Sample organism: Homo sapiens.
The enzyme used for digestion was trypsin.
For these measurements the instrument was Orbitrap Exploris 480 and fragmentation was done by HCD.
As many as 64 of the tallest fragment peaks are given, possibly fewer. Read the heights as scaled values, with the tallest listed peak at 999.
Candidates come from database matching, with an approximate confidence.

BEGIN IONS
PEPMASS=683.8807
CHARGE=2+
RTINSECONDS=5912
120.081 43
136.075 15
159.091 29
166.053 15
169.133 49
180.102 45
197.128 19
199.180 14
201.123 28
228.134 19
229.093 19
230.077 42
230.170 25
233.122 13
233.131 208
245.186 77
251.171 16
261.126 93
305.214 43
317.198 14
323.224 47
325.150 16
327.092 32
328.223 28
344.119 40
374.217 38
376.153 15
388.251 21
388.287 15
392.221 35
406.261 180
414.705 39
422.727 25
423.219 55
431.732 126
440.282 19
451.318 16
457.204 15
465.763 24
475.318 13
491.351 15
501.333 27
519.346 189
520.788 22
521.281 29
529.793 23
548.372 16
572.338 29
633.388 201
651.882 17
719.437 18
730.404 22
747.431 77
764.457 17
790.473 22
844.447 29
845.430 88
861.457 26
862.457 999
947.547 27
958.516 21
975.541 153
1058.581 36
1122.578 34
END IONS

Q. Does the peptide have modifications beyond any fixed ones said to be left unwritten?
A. Yes, report a TMTpro tag on the N-terminus and oxidation on M7.

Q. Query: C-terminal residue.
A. Leucine or isoleucine, L/I.

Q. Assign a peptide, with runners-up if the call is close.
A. [TMTpro]-TLNNDIM[Oxidation]LI
Certainty: near certain, 99%
Other candidates: none in contention

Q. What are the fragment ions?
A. 228.134 is int(LN), 229.093 is int(NN), 230.077 is int(ND), 233.131 is int(IM[Oxidation]-CO), 245.186 is y2, 261.126 is int(IM[Oxidation]), 305.214 is tag ion, 328.223 is y3-CH4SO, 344.119 is int(NND), 376.153 is int(DIM[Oxidation]), 392.221 is y3, 406.261 is b1, 457.204 is int(LNND), 491.351 is a2, 501.333 is b2-H2O, 519.346 is b2, 633.388 is b3, 651.882 is precursor-CH4SO(2+), 719.437 is a4, 730.404 is b4-NH3, 747.431 is b4, 844.447 is b5-H2O, 845.430 is b5-NH3, 862.457 is b5, 947.547 is a6, 958.516 is b6-NH3, 975.541 is b6, 1058.581 is b7-CH4SO, 1122.578 is b7